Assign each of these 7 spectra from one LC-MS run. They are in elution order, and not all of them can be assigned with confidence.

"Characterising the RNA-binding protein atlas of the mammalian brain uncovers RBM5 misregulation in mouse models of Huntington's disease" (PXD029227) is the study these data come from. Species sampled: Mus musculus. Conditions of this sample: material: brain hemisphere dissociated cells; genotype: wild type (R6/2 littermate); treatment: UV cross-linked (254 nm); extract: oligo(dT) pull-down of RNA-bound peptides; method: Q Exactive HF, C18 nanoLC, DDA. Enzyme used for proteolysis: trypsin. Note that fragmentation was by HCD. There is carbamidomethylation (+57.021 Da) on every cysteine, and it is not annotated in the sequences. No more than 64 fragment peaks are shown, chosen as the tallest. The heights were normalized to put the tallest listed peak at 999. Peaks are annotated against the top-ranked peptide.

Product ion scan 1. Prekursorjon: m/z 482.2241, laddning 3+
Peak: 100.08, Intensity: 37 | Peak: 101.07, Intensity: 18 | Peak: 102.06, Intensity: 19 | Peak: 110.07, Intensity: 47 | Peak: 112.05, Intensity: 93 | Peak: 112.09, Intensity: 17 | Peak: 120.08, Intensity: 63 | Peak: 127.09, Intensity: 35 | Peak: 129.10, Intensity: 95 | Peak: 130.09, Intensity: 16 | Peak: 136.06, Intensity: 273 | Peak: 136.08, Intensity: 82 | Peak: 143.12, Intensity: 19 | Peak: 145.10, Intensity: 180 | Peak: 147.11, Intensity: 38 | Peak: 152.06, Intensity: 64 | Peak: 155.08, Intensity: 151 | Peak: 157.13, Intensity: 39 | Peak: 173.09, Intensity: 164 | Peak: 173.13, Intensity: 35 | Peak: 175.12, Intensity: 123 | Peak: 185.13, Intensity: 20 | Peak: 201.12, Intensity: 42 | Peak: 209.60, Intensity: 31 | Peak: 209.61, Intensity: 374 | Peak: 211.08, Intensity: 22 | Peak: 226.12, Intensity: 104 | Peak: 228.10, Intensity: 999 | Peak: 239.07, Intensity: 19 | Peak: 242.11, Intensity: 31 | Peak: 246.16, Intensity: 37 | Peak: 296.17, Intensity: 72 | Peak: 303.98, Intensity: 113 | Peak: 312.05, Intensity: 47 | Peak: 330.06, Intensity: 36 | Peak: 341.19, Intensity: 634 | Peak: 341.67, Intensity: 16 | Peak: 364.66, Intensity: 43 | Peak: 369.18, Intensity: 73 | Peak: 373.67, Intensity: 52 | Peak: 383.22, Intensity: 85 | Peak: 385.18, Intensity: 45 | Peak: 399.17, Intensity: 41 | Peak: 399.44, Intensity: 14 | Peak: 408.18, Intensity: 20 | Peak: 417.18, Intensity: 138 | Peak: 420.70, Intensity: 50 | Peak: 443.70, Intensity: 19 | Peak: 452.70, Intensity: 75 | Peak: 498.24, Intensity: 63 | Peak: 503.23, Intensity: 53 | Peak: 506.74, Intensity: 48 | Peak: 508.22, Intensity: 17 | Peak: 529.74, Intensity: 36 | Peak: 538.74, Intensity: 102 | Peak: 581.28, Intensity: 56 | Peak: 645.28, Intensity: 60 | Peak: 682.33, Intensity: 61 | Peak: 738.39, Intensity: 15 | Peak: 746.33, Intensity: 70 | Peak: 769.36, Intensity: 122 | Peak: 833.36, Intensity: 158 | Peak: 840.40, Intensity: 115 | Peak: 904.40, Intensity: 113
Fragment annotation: none
Putative IDs: no confident match

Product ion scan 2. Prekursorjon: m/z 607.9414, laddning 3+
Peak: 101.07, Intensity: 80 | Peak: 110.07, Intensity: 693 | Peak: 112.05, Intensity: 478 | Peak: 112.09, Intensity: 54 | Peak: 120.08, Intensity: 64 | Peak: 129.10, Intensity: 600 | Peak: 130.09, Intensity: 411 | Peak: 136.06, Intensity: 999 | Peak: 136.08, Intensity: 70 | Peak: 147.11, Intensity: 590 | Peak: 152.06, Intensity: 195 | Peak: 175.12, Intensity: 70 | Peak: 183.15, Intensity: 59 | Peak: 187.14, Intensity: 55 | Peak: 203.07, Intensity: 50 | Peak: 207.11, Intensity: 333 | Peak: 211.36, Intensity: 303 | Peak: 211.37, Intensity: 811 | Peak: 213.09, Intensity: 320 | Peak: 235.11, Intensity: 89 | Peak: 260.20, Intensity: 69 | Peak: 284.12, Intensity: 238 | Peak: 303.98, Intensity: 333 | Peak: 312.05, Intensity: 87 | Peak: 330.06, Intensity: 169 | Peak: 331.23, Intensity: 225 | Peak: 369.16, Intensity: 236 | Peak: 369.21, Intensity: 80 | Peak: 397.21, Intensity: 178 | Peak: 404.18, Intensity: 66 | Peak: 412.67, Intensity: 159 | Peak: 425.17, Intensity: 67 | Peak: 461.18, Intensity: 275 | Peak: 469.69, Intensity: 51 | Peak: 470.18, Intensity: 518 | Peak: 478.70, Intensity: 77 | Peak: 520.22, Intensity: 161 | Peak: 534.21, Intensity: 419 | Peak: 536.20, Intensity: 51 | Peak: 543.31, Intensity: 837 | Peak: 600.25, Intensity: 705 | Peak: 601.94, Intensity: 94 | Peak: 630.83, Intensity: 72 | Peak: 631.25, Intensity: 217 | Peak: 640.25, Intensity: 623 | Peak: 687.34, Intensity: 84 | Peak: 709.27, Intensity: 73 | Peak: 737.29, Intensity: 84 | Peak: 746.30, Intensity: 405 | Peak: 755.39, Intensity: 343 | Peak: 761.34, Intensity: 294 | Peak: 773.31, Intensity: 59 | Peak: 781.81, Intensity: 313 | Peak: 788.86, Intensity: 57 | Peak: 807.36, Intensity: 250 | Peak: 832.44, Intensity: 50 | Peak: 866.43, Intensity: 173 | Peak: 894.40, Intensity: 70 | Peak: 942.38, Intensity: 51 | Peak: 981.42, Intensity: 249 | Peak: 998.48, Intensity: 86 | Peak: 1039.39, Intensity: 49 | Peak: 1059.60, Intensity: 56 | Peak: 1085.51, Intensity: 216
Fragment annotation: 147.11 -> y1, 260.20 -> y2, 331.23 -> y3, 543.31 -> y5, 755.39 -> y7, 998.48 -> y9, 1085.51 -> y10, 600.25 -> b6, 369.16 -> b7²⁺, 412.67 -> b8²⁺, 470.18 -> b9²⁺, 534.21 -> b10²⁺, 640.25 -> b12²⁺, 746.30 -> b14²⁺, 781.81 -> b15²⁺, 129.10 -> y1-H2O, 130.09 -> y1-NH3, 866.43 -> y8-NH3, 461.18 -> b9-H2O²⁺, 631.25 -> b12-H2O²⁺, 773.31 -> b15-NH3²⁺, 601.94 -> prec-H2O³⁺, 203.07 -> internal SD, 213.09 -> internal PD, 284.12 -> internal PDA, 397.21 -> internal PDAI, 425.17 -> internal PDPD, 101.07 -> immonium Q, 110.07 -> immonium H
Putative IDs:
  M[Oxidation]NGALD[Dehydrated]HSDQPDPDAIK	75%

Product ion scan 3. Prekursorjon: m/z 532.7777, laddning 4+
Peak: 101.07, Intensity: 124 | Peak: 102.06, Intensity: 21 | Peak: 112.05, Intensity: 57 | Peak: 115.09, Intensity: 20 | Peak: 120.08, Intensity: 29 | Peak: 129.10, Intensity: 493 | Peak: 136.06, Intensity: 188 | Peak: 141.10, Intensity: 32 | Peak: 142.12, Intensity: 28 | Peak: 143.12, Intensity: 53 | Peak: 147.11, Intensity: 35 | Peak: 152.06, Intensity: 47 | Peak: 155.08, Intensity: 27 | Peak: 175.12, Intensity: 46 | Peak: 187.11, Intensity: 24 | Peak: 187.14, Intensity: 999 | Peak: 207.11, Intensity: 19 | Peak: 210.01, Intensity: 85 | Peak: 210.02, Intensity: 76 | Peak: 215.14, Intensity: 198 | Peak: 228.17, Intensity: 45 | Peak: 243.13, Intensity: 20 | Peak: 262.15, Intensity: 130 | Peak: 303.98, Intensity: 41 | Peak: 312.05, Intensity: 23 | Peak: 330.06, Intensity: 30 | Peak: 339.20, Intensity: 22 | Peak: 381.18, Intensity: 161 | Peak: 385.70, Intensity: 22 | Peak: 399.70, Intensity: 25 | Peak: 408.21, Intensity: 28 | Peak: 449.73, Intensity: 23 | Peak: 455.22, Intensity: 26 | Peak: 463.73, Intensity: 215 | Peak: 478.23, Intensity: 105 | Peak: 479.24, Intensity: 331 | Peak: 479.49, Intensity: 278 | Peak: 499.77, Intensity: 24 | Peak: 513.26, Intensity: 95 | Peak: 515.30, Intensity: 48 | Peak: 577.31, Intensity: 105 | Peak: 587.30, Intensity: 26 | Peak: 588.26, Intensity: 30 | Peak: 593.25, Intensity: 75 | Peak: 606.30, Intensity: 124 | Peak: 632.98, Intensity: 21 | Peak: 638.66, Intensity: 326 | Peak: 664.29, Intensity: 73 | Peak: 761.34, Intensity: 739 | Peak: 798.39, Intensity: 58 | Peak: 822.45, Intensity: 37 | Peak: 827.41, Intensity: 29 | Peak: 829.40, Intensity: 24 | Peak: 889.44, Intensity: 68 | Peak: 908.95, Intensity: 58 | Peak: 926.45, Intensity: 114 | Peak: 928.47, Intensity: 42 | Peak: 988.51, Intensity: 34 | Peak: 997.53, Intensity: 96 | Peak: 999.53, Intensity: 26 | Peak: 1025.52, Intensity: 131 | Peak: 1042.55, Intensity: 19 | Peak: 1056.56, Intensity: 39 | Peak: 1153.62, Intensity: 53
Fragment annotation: 175.12 -> y1, 262.15 -> y2, 478.23 -> y4, 593.25 -> y5, 664.29 -> y6, 761.34 -> y7, 381.18 -> y7²⁺, 889.44 -> y8, 988.51 -> y9, 587.30 -> y15³⁺, 908.95 -> y16²⁺, 606.30 -> y16³⁺, 638.66 -> y17³⁺, 479.24 -> y17⁴⁺, 215.14 -> b2, 187.14 -> a2, 155.08 -> internal PG, 228.17 -> internal VK, 339.20 -> internal PIQ, 588.26 -> internal PGM[Dioxidation]NR, 101.07 -> immonium Q, 102.06 -> immonium E, 479.49 -> y17⁴⁺ isotope
Putative IDs:
  TLPGM[Dioxidation]NRPIQVKPADSESR	70%

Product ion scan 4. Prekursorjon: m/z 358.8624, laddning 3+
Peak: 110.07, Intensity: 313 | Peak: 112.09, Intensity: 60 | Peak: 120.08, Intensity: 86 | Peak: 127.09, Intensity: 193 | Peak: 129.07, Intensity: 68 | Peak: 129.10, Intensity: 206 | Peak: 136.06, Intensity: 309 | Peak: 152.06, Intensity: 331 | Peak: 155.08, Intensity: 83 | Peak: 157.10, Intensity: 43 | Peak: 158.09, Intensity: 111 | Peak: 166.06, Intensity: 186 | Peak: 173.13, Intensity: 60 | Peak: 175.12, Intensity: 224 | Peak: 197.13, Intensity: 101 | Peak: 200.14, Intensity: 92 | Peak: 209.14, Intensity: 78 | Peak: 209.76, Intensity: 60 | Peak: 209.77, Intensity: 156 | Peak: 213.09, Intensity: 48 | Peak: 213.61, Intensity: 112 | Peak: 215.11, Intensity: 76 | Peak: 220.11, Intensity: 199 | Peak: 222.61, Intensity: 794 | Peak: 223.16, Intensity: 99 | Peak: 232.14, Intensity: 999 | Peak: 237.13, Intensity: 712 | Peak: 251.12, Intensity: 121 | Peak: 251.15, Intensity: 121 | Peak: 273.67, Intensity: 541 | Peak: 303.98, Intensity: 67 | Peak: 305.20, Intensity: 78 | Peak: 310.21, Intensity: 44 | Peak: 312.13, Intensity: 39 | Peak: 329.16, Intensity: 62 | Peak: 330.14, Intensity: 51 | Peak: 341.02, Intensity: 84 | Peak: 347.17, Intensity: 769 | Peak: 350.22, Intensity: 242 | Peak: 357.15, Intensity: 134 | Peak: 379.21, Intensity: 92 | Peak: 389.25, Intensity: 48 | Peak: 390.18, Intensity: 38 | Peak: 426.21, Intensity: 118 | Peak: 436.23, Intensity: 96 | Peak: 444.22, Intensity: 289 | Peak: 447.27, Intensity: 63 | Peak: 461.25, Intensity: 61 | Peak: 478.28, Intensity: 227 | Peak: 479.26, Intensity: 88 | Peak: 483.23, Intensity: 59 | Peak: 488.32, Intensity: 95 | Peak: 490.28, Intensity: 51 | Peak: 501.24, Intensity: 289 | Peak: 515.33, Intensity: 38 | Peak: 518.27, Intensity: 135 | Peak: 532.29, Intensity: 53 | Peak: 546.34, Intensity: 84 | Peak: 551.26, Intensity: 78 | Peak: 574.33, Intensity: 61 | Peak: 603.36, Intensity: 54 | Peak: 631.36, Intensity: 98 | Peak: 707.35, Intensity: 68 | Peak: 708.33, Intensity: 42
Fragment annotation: 175.12 -> y1, 232.14 -> y2, 347.17 -> y3, 444.22 -> y4, 222.61 -> y4²⁺, 501.24 -> y5, 251.12 -> y5²⁺, 237.13 -> b2, 350.22 -> b3, 461.25 -> b4, 574.33 -> b5, 631.36 -> b6, 158.09 -> y1-NH3, 215.11 -> y2-NH3, 329.16 -> y3-H2O, 330.14 -> y3-NH3, 426.21 -> y4-H2O, 213.61 -> y4-H2O²⁺, 483.23 -> y5-H2O, 707.35 -> y7-H2O, 708.33 -> y7-NH3, 209.14 -> a2, 546.34 -> a5, 603.36 -> a6, 127.09 -> internal GP-CO, 155.08 -> internal GP, 213.09 -> internal PD, 223.16 -> internal HI-CO, 251.15 -> internal HI, 110.07 -> immonium H, 112.09 -> immonium R-NH3
Putative IDs:
  VHIE[Dehydrated]IGPDGR	85%
Stretches of unproven order: V1-H2

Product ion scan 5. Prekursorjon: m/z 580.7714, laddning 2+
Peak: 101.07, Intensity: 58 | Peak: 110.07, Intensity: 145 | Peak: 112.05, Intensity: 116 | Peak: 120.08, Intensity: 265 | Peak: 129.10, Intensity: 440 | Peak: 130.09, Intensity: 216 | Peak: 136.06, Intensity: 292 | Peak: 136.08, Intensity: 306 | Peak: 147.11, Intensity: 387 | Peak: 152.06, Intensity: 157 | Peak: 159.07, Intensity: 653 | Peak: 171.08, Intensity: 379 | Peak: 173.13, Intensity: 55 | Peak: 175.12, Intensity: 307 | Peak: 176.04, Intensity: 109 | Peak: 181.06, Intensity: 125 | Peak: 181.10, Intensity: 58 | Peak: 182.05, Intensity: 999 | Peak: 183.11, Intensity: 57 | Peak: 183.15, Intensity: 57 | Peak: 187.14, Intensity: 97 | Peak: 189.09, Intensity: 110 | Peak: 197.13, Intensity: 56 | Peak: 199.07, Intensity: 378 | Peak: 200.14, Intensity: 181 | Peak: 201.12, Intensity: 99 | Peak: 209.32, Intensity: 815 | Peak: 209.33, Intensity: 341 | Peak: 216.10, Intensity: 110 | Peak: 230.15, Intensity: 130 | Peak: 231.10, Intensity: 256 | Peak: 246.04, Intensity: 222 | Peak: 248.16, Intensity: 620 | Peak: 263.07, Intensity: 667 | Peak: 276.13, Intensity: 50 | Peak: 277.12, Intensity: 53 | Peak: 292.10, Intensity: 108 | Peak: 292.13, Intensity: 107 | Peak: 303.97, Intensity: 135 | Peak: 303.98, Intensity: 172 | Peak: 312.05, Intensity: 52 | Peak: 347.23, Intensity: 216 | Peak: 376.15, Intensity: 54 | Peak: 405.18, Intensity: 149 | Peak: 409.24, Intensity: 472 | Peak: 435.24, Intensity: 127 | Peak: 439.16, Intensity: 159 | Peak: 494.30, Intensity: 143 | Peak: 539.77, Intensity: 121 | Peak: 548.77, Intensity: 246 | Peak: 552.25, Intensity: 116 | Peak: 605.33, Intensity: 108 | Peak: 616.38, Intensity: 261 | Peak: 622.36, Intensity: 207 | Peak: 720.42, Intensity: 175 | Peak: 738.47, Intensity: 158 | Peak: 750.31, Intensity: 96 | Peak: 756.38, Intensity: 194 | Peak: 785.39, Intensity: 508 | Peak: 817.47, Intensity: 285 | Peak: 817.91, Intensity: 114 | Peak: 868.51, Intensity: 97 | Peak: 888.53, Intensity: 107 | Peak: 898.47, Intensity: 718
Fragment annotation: 147.11 -> y1, 248.16 -> y2, 347.23 -> y3, 494.30 -> y4, 622.36 -> y5, 785.39 -> y6, 898.47 -> y7, 263.07 -> b2, 376.15 -> b3, 129.10 -> y1-H2O, 130.09 -> y1-NH3, 230.15 -> y2-H2O, 605.33 -> y5-NH3, 199.07 -> b2-CH4SO, 750.31 -> b6-CH4SO, 548.77 -> prec-CH4SO²⁺, 405.18 -> internal LM[Dioxidation]Q, 439.16 -> internal M[Dioxidation]QF, 552.25 -> internal LM[Dioxidation]QF, 101.07 -> immonium Q, 120.08 -> immonium F
Putative IDs:
  DM[Oxidation]LM[Dioxidation]QFVTK	90%
Source protein: Dynamin-1 (Dnm1, P39053); Stretches of unproven order: D1-M2

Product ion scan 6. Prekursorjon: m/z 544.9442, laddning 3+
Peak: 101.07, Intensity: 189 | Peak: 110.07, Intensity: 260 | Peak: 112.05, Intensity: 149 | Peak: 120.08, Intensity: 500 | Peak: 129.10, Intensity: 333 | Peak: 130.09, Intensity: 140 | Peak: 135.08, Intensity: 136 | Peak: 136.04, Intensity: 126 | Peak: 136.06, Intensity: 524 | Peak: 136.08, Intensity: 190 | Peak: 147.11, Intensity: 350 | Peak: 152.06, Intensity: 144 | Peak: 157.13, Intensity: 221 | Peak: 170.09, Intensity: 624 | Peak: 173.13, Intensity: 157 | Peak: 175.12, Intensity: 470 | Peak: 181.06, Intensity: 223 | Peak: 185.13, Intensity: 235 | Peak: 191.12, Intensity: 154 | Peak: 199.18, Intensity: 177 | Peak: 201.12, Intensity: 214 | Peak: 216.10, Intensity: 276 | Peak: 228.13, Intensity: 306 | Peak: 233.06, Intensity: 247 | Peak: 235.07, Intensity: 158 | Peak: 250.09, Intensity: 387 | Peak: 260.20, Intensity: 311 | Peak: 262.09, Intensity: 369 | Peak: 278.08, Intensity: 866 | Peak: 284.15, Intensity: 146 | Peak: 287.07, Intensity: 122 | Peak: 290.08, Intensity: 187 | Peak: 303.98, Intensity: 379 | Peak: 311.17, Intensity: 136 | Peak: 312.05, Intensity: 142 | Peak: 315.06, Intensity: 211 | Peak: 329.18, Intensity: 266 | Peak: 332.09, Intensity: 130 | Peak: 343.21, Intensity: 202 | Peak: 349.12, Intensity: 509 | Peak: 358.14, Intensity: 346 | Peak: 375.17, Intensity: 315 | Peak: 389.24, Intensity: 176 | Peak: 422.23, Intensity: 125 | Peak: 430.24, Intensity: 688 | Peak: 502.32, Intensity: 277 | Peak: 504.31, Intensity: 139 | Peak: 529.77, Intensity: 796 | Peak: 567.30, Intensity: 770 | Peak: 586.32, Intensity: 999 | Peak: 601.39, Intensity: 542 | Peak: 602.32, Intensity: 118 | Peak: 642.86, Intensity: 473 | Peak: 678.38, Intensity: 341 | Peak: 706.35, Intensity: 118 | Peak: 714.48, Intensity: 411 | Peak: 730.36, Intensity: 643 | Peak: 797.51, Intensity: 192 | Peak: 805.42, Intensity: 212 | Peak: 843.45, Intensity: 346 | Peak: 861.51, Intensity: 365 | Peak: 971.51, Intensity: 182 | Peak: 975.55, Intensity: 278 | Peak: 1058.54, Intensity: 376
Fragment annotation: 175.12 -> y1, 343.21 -> y3, 430.24 -> y4, 567.30 -> y5, 284.15 -> y5²⁺, 730.36 -> y6, 843.45 -> y7, 422.23 -> y7²⁺, 971.51 -> y8, 1058.54 -> y9, 529.77 -> y9²⁺, 586.32 -> y10²⁺, 642.86 -> y11²⁺, 678.38 -> y12²⁺, 278.08 -> b2, 349.12 -> b3, 332.09 -> b3-NH3, 250.09 -> a2, 157.13 -> internal AL-CO, 173.13 -> internal LS-CO, 185.13 -> internal AL, 201.12 -> internal LS, 216.10 -> internal SQ, 235.07 -> internal M[Dioxidation]A, 311.17 -> internal LSQ-H2O, 329.18 -> internal LSQ, 101.07 -> immonium Q, 110.07 -> immonium H, 136.08 -> immonium Y
Putative IDs:
  NM[Dioxidation]ALLSQLYHSPAR	85%
Source protein: ELAV-like protein 1 (Elavl1, P70372); Stretches of unproven order: N1-M2, P12-A13

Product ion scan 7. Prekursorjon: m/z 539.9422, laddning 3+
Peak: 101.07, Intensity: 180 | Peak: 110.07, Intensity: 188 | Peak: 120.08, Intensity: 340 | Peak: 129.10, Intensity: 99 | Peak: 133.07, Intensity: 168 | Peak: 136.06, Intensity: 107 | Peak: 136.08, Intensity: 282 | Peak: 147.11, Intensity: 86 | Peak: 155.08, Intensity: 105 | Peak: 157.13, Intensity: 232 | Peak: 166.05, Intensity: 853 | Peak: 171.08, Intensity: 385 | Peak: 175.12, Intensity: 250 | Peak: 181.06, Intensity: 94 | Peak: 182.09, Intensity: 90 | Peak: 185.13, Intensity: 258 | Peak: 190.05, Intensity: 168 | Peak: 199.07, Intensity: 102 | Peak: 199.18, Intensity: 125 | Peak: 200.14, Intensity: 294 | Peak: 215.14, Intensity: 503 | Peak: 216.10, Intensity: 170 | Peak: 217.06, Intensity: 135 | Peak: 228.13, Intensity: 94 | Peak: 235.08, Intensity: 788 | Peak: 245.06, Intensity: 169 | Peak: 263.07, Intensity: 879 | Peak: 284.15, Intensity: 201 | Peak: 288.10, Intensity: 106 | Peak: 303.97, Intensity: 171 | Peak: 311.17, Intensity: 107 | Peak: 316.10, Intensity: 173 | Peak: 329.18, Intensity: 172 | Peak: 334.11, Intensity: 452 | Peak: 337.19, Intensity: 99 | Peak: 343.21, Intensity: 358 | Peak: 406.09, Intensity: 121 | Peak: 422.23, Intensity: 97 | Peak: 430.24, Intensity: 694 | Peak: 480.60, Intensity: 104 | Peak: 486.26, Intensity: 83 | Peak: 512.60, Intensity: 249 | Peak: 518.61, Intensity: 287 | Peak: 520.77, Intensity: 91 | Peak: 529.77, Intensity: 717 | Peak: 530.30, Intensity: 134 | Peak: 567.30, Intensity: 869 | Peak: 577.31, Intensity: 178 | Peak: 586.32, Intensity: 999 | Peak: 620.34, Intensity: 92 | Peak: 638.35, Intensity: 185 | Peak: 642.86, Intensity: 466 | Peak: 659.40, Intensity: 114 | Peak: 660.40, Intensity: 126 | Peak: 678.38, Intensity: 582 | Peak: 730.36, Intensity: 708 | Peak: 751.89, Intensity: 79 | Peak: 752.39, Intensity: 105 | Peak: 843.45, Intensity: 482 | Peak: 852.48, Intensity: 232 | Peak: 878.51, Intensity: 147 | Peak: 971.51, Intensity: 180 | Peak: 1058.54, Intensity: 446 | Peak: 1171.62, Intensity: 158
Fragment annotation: 175.12 -> y1, 343.21 -> y3, 430.24 -> y4, 567.30 -> y5, 284.15 -> y5²⁺, 730.36 -> y6, 843.45 -> y7, 422.23 -> y7²⁺, 971.51 -> y8, 486.26 -> y8²⁺, 1058.54 -> y9, 529.77 -> y9²⁺, 1171.62 -> y10, 586.32 -> y10²⁺, 642.86 -> y11²⁺, 678.38 -> y12²⁺, 751.89 -> y13²⁺, 263.07 -> b2, 334.11 -> b3, 520.77 -> y9-H2O²⁺, 577.31 -> y10-H2O²⁺, 199.07 -> b2-CH4SO, 245.06 -> b2-H2O, 316.10 -> b3-H2O, 235.08 -> a2, 518.61 -> prec-CH4SO³⁺, 157.13 -> internal AL-CO, 185.13 -> internal AL, 216.10 -> internal SQ, 311.17 -> internal LSQ-H2O, 329.18 -> internal LSQ, 101.07 -> immonium Q, 110.07 -> immonium H, 136.08 -> immonium Y, 752.39 -> y13²⁺ isotope
Putative IDs:
  N[Deamidated]M[Oxidation]ALLSQLYHSPAR	99%
Source protein: ELAV-like protein 1 (Elavl1, P70372); Stretches of unproven order: P12-A13